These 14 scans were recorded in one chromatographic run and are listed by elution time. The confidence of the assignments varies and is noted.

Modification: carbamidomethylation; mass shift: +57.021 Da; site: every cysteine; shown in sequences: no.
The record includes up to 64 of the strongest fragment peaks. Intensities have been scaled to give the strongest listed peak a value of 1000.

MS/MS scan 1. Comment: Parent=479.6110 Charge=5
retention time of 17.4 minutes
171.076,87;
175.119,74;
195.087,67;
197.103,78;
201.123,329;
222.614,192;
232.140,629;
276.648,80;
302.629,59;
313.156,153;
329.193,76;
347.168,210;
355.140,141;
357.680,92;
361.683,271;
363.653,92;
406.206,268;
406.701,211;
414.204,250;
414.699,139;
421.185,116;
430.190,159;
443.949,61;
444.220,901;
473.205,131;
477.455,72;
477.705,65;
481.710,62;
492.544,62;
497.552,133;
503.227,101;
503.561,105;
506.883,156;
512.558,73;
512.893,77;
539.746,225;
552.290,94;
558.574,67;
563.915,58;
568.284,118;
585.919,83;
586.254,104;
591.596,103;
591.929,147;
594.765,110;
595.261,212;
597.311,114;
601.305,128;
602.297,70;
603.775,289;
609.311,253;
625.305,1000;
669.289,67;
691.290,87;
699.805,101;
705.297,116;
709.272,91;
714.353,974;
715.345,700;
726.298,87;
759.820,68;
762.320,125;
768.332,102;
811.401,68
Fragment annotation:
175.119 → y1
232.140 → y2
347.168 → y3
444.220 → y4
222.614 → y4++
302.629 → y5++
705.297 → y6
762.320 → y7
430.190 → y8++
595.261 → y15+++
691.290 → y17+++
726.298 → b6
363.653 → b6++
699.805 → b11++
768.332 → b12++
512.558 → b12+++
563.915 → b14+++
421.185 → y8-H2O++
709.272 → b6-NH3
355.140 → b6-NH3++
759.820 → b12-NH3++
512.893 → b12+++ iso1
Matches:
1) KGHCQDINECRHPGTCPDGR [0.99]
Calculated monoisotopic mass: 2393.0172 Da
Protein's organism: Homo sapiens
Observed mass: 2393.019 Da
Order not shown by the fragments: K1-H3, C4-Q5, I7-R11

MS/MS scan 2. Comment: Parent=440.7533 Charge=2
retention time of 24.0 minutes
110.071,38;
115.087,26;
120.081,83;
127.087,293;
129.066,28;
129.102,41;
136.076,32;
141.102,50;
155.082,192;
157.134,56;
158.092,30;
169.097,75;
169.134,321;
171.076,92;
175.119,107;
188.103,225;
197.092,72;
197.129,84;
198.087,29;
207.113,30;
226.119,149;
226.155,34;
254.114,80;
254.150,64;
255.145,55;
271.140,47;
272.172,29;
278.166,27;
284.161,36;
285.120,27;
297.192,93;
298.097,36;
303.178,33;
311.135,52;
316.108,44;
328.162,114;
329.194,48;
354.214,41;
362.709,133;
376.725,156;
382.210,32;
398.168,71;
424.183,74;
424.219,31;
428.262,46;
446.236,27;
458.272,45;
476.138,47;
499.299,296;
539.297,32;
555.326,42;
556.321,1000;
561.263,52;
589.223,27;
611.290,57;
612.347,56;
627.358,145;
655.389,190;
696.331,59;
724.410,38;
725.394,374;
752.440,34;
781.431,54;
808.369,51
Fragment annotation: none
Matches: unidentified
Observed mass: 879.492 Da

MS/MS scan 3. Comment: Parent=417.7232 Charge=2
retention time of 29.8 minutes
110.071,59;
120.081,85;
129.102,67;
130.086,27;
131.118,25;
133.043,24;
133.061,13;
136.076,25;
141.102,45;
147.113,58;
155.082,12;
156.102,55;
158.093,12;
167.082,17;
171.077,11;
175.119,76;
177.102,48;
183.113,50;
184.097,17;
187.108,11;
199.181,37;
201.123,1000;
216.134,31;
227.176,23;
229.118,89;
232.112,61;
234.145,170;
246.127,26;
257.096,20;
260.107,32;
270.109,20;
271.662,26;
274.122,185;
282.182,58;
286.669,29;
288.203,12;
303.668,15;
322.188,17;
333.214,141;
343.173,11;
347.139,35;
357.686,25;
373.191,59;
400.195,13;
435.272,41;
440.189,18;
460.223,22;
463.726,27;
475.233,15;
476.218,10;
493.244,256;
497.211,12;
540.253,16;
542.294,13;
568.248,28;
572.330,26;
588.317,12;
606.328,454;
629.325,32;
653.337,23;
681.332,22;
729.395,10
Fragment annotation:
147.113 → y1
234.145 → y2
333.214 → y3
493.244 → y4
606.328 → y5
303.668 → y5++
229.118 → b2
129.102 → y1-H2O
130.086 → y1-NH3
216.134 → y2-H2O
475.233 → y4-H2O
476.218 → y4-NH3
588.317 → y5-H2O
201.123 → a2
187.108 → internal VS
199.181 → internal II-CO
227.176 → internal II
232.112 → internal CV-CO
246.127 → internal IC-CO
260.107 → internal CV
274.122 → internal IC
347.139 → internal CVS
373.191 → internal ICV
460.223 → internal ICVS
133.043 → immonium C(cam)
Matches:
1) DIICVSK [0.99]
Calculated monoisotopic mass: 833.4317 Da
Protein's organism: Homo sapiens
Observed mass: 833.432 Da
Order not shown by the fragments: D1-I2

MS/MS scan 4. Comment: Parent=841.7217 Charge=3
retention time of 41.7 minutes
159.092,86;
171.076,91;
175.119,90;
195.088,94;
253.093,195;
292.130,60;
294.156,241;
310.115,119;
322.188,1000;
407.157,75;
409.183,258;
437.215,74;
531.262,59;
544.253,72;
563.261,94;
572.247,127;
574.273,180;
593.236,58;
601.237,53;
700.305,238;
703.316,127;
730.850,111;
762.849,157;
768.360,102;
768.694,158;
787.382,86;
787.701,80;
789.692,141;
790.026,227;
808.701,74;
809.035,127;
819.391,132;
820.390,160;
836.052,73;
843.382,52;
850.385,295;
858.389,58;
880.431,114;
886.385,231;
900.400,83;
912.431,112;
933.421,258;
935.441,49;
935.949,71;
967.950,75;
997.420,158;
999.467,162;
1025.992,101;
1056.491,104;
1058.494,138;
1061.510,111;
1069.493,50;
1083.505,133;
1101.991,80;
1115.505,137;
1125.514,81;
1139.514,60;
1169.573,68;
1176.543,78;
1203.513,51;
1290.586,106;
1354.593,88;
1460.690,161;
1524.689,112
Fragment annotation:
175.119 → y1
322.188 → y2
437.215 → y3
574.273 → y4
703.316 → y5
850.385 → y6
997.420 → y7
1125.514 → y8
563.261 → y8++
1354.593 → y10
1524.689 → y12
762.849 → y12++
819.391 → y13++
912.431 → y14++
1115.505 → y17++
789.692 → y18+++
808.701 → y19+++
294.156 → b3
409.183 → b4
572.247 → b5
700.305 → b6
886.385 → b7
999.467 → b8
1056.491 → b9
1169.573 → b10
933.421 → y7-CH4SO
1061.510 → y8-CH4SO
531.262 → y8-CH4SO++
1176.543 → y9-CH4SO
1290.586 → y10-CH4SO
1460.690 → y12-CH4SO
730.850 → y12-CH4SO++
880.431 → y14-CH4SO++
967.950 → y15-NH3++
1083.505 → y17-CH4SO++
544.253 → a5
858.389 → a7
820.390 → prec-CH4SO+++
836.052 → prec-NH3+++
195.088 → internal GH
253.093 → internal HD
292.130 → internal YQ
310.115 → internal GHD
407.157 → internal DYQ
593.236 → internal DYQW
159.092 → immonium W
790.026 → y18+++ iso1
809.035 → y19+++ iso1
Matches:
1) VGHDYQWIGLNDKM(+15.99)FEHDFR [0.99]
Calculated monoisotopic mass: 2522.1437 Da
Protein's organism: Homo sapiens
Observed mass: 2522.143 Da
Order not shown by the fragments: N11-D12

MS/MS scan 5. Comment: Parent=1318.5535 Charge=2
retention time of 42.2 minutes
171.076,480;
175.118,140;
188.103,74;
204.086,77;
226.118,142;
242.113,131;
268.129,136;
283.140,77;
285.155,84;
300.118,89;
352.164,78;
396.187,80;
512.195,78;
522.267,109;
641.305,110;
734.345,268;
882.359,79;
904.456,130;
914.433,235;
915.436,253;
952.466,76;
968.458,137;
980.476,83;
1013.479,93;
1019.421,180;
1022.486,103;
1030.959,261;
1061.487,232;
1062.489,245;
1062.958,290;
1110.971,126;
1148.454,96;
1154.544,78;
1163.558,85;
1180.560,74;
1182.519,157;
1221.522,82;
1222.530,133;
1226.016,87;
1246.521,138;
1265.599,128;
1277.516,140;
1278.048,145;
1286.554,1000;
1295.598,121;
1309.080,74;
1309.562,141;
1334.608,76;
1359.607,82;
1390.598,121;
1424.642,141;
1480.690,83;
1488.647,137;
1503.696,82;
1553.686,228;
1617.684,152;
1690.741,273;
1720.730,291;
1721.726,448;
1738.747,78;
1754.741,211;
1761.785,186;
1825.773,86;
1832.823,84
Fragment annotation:
175.118 → y1
641.305 → y5
1246.521 → y10
1359.607 → y11
1488.647 → y12
1617.684 → y13
1754.741 → y14
1825.773 → y15
1062.958 → y18++
352.164 → b3
512.195 → b4
882.359 → b8
1019.421 → b9
1148.454 → b10
1277.516 → b11
1390.598 → b12
1022.486 → y9-CH4SO
1182.519 → y10-CH4SO
1295.598 → y11-CH4SO
1424.642 → y12-CH4SO
1553.686 → y13-CH4SO
1690.741 → y14-CH4SO
1761.785 → y15-CH4SO
1832.823 → y16-CH4SO
1030.959 → y18-CH4SO++
1286.554 → prec-CH4SO++
1309.562 → prec-H2O++
Matches:
1) FGFCPMAAHEEICTTNEGVM(+15.99)YR [0.90]
Calculated monoisotopic mass: 2635.0964 Da
Protein's organism: Homo sapiens
Observed mass: 2635.092 Da
Order not shown by the fragments: F1-F3, P5-A7, C13-E17, G18-Y21

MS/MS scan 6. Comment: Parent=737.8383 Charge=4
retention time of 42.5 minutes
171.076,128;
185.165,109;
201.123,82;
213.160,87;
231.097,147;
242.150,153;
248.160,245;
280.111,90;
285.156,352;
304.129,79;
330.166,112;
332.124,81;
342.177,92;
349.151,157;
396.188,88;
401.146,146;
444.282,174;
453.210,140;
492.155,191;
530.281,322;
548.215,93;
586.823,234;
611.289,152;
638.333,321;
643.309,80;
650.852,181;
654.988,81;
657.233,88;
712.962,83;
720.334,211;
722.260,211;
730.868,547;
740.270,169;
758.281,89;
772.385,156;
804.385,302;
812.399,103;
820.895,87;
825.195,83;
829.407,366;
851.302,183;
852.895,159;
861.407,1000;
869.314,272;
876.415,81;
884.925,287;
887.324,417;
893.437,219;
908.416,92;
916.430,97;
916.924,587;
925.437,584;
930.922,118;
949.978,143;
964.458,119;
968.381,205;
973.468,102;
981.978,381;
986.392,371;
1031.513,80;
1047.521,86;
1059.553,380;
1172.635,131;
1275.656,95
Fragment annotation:
248.160 → y2
444.282 → y4
1059.553 → y10
530.281 → y10++
1172.635 → y11
586.823 → y11++
650.852 → y12++
730.868 → y13++
804.385 → y14++
861.407 → y15++
925.437 → y16++
981.978 → y17++
654.988 → y17+++
1031.513 → y18++
657.233 → b5
758.281 → b6
887.324 → b7
986.392 → b8
772.385 → y14-CH4SO++
829.407 → y15-CH4SO++
852.895 → y15-NH3++
893.437 → y16-CH4SO++
916.430 → y16-H2O++
916.924 → y16-NH3++
949.978 → y17-CH4SO++
973.468 → y17-NH3++
332.124 → b3-H2O
492.155 → b4-H2O
740.270 → b6-H2O
869.314 → b7-H2O
968.381 → b8-H2O
185.165 → internal VL-CO
201.123 → internal VT
213.160 → internal VL
231.097 → internal TE
242.150 → internal LQ
330.166 → internal TEV
Matches:
1) EGYCFTEVLQNM(+15.99)CQIGSSNRNPVTK [0.99]
Calculated monoisotopic mass: 2947.3263 Da
Protein's organism: Homo sapiens
Observed mass: 2947.324 Da
Order not shown by the fragments: E1-F5, G16-N21, P22-V23, T24-K25

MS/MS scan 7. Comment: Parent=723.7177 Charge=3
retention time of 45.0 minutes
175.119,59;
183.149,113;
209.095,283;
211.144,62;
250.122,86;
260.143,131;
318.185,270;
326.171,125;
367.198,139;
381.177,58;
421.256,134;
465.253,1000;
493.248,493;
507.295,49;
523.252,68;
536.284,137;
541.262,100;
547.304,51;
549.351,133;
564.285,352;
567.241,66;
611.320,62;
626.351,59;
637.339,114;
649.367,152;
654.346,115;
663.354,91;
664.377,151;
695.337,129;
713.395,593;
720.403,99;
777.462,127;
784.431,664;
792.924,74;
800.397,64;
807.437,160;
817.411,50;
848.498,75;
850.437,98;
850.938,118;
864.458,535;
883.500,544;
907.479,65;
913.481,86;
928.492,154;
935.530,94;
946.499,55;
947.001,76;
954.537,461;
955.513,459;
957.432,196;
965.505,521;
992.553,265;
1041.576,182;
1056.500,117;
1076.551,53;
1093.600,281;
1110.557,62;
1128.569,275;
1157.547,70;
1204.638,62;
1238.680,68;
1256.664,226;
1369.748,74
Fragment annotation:
175.119 → y1
421.256 → y3
536.284 → y4
649.367 → y5
720.403 → y6
807.437 → y7
864.458 → y8
965.505 → y9
1128.569 → y10
955.513 → y18++
637.339 → y18+++
260.143 → b2
713.395 → b6
928.492 → b9
1041.576 → b10
1204.638 → b11
1110.557 → y10-H2O
946.499 → y18-H2O++
326.171 → internal PLD
541.262 → internal PLDGSA
947.001 → y18-H2O++ iso1
Matches:
1) KMKPLDGSALYTGSALDFVR [0.98]
Calculated monoisotopic mass: 2168.1300 Da
Protein's organism: Homo sapiens
Observed mass: 2168.131 Da
Order not shown by the fragments: K1-M2, K3-D6, G7-A9, F18-V19

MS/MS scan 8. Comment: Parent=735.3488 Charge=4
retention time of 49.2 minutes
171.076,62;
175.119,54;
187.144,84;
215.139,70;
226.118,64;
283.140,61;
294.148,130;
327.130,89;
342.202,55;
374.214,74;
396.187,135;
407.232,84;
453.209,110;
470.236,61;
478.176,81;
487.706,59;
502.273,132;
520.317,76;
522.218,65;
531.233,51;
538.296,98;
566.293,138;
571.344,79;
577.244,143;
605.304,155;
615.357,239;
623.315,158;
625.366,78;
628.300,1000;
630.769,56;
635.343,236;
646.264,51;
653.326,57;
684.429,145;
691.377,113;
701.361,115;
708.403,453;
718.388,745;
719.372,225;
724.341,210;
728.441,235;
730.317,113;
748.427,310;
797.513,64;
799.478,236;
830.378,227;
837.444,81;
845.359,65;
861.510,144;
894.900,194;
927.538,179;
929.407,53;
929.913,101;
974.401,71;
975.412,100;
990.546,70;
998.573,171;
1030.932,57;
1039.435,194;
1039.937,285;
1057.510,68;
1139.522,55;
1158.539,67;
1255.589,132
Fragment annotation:
294.148 → y2
407.232 → y3
520.317 → y4
635.343 → y5
748.427 → y6
861.510 → y7
990.546 → y8
1139.522 → b12
724.341 → b16++
830.378 → b18++
894.900 → b19++
1039.435 → b21++
571.344 → y5-CH4SO
684.429 → y6-CH4SO
797.513 → y7-CH4SO
1030.932 → b21-NH3++
283.140 → internal GPQ
342.202 → internal ILD
1039.937 → b21++ iso1
Matches:
1) GPEGPQGPPGHQGPPGPDECEILDIIM(+15.99)K [0.90]
Calculated monoisotopic mass: 2937.3637 Da
Protein's organism: Homo sapiens
Observed mass: 2937.366 Da
Order not shown by the fragments: G1-Q12, G13-G16, P17-D18, M27-K28

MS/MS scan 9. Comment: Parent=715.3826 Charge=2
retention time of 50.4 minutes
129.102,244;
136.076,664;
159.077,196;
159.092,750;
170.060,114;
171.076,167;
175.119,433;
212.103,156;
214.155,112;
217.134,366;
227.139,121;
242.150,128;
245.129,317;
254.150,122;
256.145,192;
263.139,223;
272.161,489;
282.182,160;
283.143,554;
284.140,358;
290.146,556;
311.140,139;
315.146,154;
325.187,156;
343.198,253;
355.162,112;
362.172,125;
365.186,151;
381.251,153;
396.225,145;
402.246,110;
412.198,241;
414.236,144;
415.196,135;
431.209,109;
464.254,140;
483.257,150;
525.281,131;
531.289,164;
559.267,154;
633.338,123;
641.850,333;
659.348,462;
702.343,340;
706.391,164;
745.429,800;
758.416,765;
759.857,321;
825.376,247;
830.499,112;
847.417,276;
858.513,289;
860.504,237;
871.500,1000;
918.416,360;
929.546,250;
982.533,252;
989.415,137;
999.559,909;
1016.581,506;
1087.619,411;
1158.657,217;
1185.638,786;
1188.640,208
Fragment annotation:
175.119 → y1
402.246 → y3
531.289 → y4
659.348 → y5
758.416 → y6
871.500 → y7
999.559 → y8
1185.638 → y9
641.850 → y10++
245.129 → b2
431.209 → b3
559.267 → b4
982.533 → y8-NH3
633.338 → y10-NH3++
217.134 → a2
412.198 → internal PWQ
525.281 → internal PWQL
159.092 → immonium W
Matches:
1) FPWQLVQEQVR [0.99]
Calculated monoisotopic mass: 1428.7514 Da
Protein's organism: Homo sapiens
Observed mass: 1428.751 Da
Order not shown by the fragments: Q9-V10

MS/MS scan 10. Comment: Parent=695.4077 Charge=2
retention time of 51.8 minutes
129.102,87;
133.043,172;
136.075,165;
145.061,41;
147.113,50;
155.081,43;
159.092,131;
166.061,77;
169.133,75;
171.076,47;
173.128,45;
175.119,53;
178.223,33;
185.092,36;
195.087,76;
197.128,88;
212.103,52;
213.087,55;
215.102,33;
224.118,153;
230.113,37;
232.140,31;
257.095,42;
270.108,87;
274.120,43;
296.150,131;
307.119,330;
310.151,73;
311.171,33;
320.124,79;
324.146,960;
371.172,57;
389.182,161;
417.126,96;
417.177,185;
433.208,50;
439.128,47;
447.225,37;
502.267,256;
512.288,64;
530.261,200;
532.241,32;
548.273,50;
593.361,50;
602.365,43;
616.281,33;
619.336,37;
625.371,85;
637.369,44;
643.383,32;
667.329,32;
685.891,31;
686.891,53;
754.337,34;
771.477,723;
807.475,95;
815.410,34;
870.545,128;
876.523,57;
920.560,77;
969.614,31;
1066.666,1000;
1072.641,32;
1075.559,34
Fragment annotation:
147.113 → y1
771.477 → y7
870.545 → y8
969.614 → y9
1066.666 → y10
602.365 → y11++
324.146 → b2
619.336 → b5
129.102 → y1-H2O
296.150 → a2
686.891 → prec-NH3++
169.133 → internal PV-CO
197.128 → internal PV
512.288 → internal PPFGL
625.371 → internal PPFGLI
637.369 → internal PVVPPF
159.092 → immonium W
Matches:
1) WHPVVPPFGLIK [0.99]
Calculated monoisotopic mass: 1388.7969 Da
Protein's organism: Homo sapiens
Observed mass: 1388.801 Da
Order not shown by the fragments: P6-I11

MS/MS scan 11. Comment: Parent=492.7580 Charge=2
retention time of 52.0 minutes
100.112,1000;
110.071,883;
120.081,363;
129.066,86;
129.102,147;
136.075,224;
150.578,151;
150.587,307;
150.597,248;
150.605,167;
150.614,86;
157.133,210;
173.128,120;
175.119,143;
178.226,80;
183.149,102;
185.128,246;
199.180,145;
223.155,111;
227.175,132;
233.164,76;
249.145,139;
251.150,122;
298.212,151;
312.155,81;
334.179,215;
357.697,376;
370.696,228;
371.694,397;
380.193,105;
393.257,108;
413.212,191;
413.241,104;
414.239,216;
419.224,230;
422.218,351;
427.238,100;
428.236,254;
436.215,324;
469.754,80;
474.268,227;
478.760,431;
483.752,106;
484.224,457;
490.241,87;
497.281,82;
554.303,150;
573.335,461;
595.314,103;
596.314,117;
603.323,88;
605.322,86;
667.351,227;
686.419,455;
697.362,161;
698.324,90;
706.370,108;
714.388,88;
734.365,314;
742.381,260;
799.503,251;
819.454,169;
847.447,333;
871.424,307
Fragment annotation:
175.119 → y1
603.323 → y4
734.365 → y5
871.424 → y6
436.215 → y6++
251.150 → b2
223.155 → a2
483.752 → prec-H2O++
110.071 → immonium H
Matches:
1) LHMEWIR [0.40]
Observed mass: 983.501 Da

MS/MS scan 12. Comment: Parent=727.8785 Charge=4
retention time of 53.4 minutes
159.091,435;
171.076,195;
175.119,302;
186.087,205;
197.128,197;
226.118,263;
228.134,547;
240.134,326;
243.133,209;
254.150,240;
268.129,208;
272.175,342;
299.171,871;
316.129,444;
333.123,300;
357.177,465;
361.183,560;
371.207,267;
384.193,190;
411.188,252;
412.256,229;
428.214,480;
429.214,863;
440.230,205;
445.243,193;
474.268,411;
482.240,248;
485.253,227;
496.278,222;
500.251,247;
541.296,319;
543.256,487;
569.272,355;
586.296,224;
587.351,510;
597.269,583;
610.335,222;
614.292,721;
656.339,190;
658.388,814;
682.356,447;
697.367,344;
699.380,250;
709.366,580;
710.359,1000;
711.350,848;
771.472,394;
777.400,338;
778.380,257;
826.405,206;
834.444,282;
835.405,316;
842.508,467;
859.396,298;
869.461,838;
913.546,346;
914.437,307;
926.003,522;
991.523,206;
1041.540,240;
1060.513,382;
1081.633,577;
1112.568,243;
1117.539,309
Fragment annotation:
175.119 → y1
361.183 → y3
474.268 → y4
587.351 → y5
658.388 → y6
771.472 → y7
842.508 → y8
913.546 → y9
1081.633 → y11
778.380 → b7
835.405 → b8
1060.513 → b11
1117.539 → b12
914.437 → b20++
186.087 → internal GAG
226.118 → internal AGP
240.134 → internal PAA
357.177 → internal GADL
Matches:
1) AQLQHEAGPGAGPGADLGAEPAAALALLGER [0.90]
Calculated monoisotopic mass: 2907.4839 Da
Protein's organism: Homo sapiens
Observed mass: 2907.485 Da
Order not shown by the fragments: A1-A7, P9-A11, P13-E20, P21-A22, G29-E30

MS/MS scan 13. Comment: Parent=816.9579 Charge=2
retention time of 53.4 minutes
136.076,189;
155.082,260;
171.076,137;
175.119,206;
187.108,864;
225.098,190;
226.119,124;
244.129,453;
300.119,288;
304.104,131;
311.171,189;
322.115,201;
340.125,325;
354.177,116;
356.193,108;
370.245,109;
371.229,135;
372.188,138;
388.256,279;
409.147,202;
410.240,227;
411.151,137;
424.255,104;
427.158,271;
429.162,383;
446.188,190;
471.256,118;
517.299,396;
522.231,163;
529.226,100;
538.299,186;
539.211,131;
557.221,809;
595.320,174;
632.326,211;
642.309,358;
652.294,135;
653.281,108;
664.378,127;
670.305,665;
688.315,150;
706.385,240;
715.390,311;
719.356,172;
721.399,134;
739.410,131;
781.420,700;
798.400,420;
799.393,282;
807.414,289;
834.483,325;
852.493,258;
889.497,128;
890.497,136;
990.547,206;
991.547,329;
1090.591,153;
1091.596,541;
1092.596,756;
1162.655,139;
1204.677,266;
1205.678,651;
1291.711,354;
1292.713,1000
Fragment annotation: none
Matches: no peptide assigned
Observed mass: 1631.901 Da

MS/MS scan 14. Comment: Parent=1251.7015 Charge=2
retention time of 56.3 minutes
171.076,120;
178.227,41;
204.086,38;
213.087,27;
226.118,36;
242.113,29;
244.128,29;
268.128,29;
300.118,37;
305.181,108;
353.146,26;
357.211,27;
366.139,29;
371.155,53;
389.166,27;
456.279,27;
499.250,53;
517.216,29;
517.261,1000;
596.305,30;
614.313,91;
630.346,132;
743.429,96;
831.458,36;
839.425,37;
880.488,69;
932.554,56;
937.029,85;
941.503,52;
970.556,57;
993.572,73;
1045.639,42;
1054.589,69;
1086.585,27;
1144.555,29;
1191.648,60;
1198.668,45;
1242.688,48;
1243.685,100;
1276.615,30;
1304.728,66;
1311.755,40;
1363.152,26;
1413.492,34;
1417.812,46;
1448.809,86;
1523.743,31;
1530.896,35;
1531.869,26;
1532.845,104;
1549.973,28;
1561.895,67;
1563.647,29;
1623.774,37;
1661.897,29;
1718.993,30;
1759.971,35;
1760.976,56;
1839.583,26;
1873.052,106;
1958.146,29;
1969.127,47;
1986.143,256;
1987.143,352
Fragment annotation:
305.181 → y3
517.261 → y5
630.346 → y6
743.429 → y7
970.556 → y9
1198.668 → y11
1311.755 → y12
1448.809 → y13
1561.895 → y14
244.128 → b2
357.211 → b3
456.279 → b4
941.503 → b9
1054.589 → b10
1191.648 → b11
1304.728 → b12
1417.812 → b13
1532.845 → b14
1759.971 → b16
880.488 → b16++
1873.052 → b17
937.029 → b17++
1986.143 → b18
993.572 → b18++
499.250 → y5-H2O
226.118 → b2-H2O
1969.127 → b18-NH3
1958.146 → a18
1242.688 → prec-H2O++
213.087 → internal PD
300.118 → internal PDS
371.155 → internal PDSA
1760.976 → b16 iso1
1987.143 → b18 iso1
Matches:
1) KDIVTNNGVIHLIDQVLIPDSAK [0.99]
Calculated monoisotopic mass: 2501.3853 Da
Protein's organism: Homo sapiens
Observed mass: 2501.388 Da
Order not shown by the fragments: K1-D2, T5-V9, Q15-V16, P19-D20, S21-K23

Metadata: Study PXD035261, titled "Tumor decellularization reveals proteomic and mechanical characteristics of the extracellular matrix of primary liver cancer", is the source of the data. The sample was prepared from Homo sapiens. The digestion used trypsin. MS/MS on Orbitrap Fusion Lumos, fragmentation by HCD.